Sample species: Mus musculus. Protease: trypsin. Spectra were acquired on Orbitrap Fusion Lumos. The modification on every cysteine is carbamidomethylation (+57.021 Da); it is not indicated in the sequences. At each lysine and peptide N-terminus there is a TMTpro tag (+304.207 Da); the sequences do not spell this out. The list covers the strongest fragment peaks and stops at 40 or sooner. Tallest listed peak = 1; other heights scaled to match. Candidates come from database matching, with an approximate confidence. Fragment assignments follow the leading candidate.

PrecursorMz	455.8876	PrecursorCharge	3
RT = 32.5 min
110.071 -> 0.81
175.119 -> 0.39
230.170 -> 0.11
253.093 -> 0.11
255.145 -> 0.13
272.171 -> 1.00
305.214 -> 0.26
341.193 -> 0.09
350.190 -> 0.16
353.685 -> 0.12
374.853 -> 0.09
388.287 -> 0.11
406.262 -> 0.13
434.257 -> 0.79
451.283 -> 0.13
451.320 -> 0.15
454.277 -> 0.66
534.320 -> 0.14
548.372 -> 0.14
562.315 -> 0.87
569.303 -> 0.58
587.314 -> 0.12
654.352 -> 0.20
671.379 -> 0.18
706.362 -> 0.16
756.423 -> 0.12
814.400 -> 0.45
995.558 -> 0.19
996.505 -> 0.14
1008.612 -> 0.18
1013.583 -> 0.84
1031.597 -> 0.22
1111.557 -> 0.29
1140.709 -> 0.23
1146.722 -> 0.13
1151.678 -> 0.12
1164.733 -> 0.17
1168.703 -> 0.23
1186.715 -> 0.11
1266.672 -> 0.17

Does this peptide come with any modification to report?
Yes, record phosphorylation on S6.

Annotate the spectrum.
272.171,y2
562.315,b2
110.071,imm(H)
434.257,b1
454.277,y4-H3PO4
569.303,y5-H3PO4
814.400,b4
175.119,y1
305.214,intact tag
671.379,a3
350.190,b3 2+
706.362,y6-H3PO4
534.320,a2
996.505,b6-H3PO4
406.262,a1
255.145,y2-NH3
353.685,y6-H3PO4 2+
253.093,int HD
341.193,y3-H3PO4

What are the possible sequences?
EQHDLS(+79.97)PR
Estimated confidence: 99%
Not ruled out: none close

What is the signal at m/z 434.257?
m/z 434.257 represents b1, namely the first residue (E), charge 1+.

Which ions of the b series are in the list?
b1, b2, b3 and b4.